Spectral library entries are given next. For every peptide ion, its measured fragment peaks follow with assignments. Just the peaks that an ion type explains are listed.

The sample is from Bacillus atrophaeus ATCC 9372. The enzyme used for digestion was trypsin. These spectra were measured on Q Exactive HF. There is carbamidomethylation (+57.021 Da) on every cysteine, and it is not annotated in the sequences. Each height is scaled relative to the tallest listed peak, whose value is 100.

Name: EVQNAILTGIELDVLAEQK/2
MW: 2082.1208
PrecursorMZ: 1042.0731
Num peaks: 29
147.1128 19 y1
199.1799 56 int IL-CO
201.1235 33 a2
227.1752 39 int IL
243.1069 22 int QN
243.1326 17 int IE
299.1699 18 int NAI
339.1655 17 b3-H2O
386.2021 20 y3-H2O
453.2083 23 b4-H2O
475.2510 33 y4
524.2456 71 b5-H2O
525.2394 31 b5-NH3
542.2542 97 b5
588.3363 27 y5
637.3294 17 b6-H2O
638.3195 20 b6-NH3
655.3345 25 b6
687.3977 32 y6
768.4123 22 b7
802.4116 36 y7
852.4555 16 b8-NH3
869.4638 20 b8
915.5054 31 y8
1044.5435 49 y9
1214.6609 82 y11
1315.7076 75 y12
1428.7870 100 y13
1541.8542 48 y14
ID confidence: almost certain, 99%

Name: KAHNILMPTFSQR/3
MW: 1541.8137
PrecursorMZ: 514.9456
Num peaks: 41
110.0713 7 immonium H
120.0807 4 immonium F
158.0922 2 y1-NH3
171.1121 9 int PT-CO
175.1189 8 y1
181.0972 2 int PT-H2O
199.1072 5 int PT
200.1393 4 b2
226.1227 4 b4 2+
235.1063 2 int FS
245.1314 3 int LM
252.1085 4 int HN
282.6657 14 b5 2+
303.1780 4 y2
323.1435 2 int AHN
337.1970 4 b3
339.2069 23 b6 2+
358.2163 3 int ILM
365.1914 4 int HNI
368.1913 26 y6 2+
373.1822 3 y3-NH3
390.2084 9 y3
404.7274 5 b7 2+
434.2115 6 b4-NH3
436.2272 3 int AHNI
451.2407 5 b4
478.2750 3 int HNIL
536.3275 3 a5
537.2756 31 y4
547.2933 8 b5-NH3
564.3239 24 b5
638.3245 31 y5
649.4119 5 a6
660.3828 6 b6-NH3
677.4065 24 b6
717.3678 19 y6-H2O
735.3770 100 y6
791.4283 3 b7-NH3
808.4451 9 b7
866.4169 16 y7
979.4960 3 y8
ID confidence: almost certain, 99%

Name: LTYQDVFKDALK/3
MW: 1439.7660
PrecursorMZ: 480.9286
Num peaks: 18
101.0712 24 immonium Q
120.0809 48 immonium F
129.1021 52 y1-H2O
130.0861 43 y1-NH3
136.0753 100 immonium Y
147.1124 51 y1
187.1435 52 a2
215.1380 20 b2
292.1285 25 int YQ
446.2563 21 y4
523.7798 37 y9-NH3 2+
532.2914 21 y9 2+
574.3525 22 y5
613.8244 20 y10 2+
721.4216 26 y6
820.4844 27 y7
935.5129 48 y8
1046.5420 18 y9-NH3
ID confidence: almost certain, 99%

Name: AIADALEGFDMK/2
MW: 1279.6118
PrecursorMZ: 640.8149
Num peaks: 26
102.0551 4 immonium E
104.0528 7 immonium M
120.0807 9 immonium F
129.1021 25 y1-H2O
130.0862 11 y1-NH3
147.1125 18 y1
157.1333 100 a2
185.1281 52 b2
187.0712 5 int AD
243.1346 3 int LE
256.1650 6 b3
258.1073 11 int ADA
278.1526 16 y2
300.1551 5 int IAD
320.1233 4 int GFD
371.1901 10 b4
393.1799 9 y3
442.2287 5 b5
540.2496 4 y4
597.2697 23 y5
708.2993 5 y6-H2O
726.3097 19 y6
839.3956 17 y7
910.4316 16 y8
1025.4570 16 y9
1096.4984 40 y10
ID confidence: almost certain, 99%